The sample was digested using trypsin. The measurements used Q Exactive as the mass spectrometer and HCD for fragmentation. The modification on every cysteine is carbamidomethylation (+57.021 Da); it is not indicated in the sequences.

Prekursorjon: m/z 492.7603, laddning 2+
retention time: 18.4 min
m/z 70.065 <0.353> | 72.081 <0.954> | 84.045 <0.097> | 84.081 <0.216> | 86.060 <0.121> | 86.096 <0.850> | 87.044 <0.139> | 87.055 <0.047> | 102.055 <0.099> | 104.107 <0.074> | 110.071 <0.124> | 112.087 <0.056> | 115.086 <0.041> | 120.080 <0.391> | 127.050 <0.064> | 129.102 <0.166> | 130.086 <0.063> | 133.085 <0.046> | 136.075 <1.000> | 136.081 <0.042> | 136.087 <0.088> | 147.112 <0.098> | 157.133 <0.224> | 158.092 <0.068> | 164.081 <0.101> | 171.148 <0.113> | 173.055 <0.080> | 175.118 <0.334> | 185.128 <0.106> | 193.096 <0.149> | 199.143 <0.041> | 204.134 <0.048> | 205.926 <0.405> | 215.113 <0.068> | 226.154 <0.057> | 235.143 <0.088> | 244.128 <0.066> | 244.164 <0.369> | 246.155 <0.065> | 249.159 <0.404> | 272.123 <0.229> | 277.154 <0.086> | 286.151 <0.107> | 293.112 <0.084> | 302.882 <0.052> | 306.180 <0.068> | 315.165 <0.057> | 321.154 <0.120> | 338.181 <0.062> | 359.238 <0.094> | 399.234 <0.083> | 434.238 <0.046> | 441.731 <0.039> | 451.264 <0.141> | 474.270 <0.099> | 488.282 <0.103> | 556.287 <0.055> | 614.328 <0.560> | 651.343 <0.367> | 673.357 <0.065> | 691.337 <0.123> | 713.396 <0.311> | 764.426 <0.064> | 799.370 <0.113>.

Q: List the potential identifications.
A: GDVVYIYR, near certain, 99%

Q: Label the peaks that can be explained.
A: [(136.08, "imm Y"), (72.08, "imm V"), (86.10, "imm L/I"), (614.33, "y4"), (249.16, "internal YI-CO"), (175.12, "y1"), (713.40, "y5"), (272.12, "b3"), (451.26, "y3"), (321.15, "y2-NH3"), (171.15, "internal VV-CO"), (277.15, "internal YI"), (173.06, "b2"), (158.09, "y1-NH3"), (244.13, "a3"), (338.18, "y2"), (112.09, "imm R-NH3"), (434.24, "y3-NH3"), (199.14, "internal VV")]

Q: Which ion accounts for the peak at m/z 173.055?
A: Ion b2 is the peak at m/z 173.055: the first 2 residues (GD), charge 1+.